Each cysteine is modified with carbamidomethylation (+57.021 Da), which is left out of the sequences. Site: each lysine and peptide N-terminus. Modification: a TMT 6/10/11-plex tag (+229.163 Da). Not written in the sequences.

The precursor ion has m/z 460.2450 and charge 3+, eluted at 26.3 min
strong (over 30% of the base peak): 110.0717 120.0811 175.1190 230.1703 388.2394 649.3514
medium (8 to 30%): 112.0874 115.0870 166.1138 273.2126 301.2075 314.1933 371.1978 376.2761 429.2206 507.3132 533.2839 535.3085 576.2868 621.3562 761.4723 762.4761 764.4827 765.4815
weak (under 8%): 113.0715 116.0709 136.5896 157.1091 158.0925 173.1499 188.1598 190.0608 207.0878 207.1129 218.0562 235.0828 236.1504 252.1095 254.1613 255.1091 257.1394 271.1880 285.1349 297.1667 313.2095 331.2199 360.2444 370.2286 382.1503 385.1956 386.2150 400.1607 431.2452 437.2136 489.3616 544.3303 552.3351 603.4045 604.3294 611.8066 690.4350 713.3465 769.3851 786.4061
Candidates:
1. ASFNHFDRR - secure
Monoisotopic mass: 1377.7105 Da | Error: +2.0 ppm | Bonds covered: 7 of 8 | Protein match: Alpha-actinin-2 (Actn2, Q9JI91) | Organism: Mus musculus | Observed mass: 1377.713 Da
What each peak is: 110.0717 imm(H), 112.0874 imm(R-NH3), 120.0811 imm(F), 157.1091 y_1-H2O, 158.0925 y_1-NH3, 166.1138 y_2^2, 175.1190 y_1, 230.1703 whole tag, 252.1095 internal NH, 257.1394 internal HF-CO, 273.2126 a_1, 285.1349 internal HF, 301.2075 b_1, 313.2095 y_2-H2O, 314.1933 y_2-NH3, 331.2199 y_2, 360.2444 a_2, 370.2286 b_2-H2O, 385.1956 b_5-NH3^2, 388.2394 b_2, 400.1607 internal HFD, 429.2206 y_3-NH3, 507.3132 a_3, 535.3085 b_3, 576.2868 y_4-NH3, 621.3562 a_4, 649.3514 b_4, 713.3465 y_5-NH3, 769.3851 b_5-NH3, 786.4061 b_5

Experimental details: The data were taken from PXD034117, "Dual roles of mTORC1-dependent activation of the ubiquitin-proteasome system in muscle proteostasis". The sample was sourced from Mus musculus. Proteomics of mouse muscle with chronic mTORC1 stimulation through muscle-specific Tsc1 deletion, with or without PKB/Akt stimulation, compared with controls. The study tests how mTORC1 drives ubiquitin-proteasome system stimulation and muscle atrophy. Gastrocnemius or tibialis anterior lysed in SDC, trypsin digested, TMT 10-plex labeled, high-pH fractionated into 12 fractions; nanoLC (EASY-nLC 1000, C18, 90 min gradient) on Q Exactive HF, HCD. Conditions of this sample: material: skeletal muscle. The peptides result from digestion with trypsin. Spectra were acquired on Q Exactive HF.